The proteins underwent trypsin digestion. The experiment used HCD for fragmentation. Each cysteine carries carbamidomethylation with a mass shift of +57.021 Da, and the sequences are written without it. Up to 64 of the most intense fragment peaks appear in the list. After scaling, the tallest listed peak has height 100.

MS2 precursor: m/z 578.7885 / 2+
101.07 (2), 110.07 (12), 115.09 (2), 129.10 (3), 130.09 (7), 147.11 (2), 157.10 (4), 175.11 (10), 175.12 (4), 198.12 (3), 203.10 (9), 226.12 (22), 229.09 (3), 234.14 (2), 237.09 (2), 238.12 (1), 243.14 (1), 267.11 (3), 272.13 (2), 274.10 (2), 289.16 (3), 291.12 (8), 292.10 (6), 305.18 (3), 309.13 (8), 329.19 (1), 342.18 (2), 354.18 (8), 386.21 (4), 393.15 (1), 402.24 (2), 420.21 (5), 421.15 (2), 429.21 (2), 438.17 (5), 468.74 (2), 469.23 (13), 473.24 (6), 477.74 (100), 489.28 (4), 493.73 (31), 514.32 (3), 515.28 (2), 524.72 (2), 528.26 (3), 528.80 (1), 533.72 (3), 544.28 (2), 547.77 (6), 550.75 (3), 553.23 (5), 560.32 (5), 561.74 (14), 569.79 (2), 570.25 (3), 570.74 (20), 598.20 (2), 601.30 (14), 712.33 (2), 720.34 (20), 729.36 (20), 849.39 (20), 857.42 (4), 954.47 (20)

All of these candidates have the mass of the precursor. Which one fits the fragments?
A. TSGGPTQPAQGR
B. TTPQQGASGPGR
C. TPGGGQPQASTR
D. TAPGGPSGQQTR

Choose B, TTPQQGASGPGR.

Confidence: very strong, 99%
Annotated peaks:
| m/z | ion |
|---|---|
| 101.07 | immonium Q |
| 175.11 | a2 |
| 175.12 | y1 |
| 198.12 | int. PQ-CO |
| 203.10 | b2 |
| 226.12 | int. PQ |
| 329.19 | y3 |
| 354.18 | int. PQQ |
| 386.21 | y4 |
| 420.21 | y9-H2O(2+) |
| 429.21 | y9(2+) |
| 468.74 | y10-H2O(2+) |
| 469.23 | y10-NH3(2+) |
| 473.24 | y5 |
| 477.74 | y10(2+) |
| 528.26 | y11(2+) |
| 544.28 | y6 |
| 601.30 | y7 |
| 712.33 | y8-NH3 |
| 729.36 | y8 |
| 857.42 | y9 |
| 954.47 | y10 |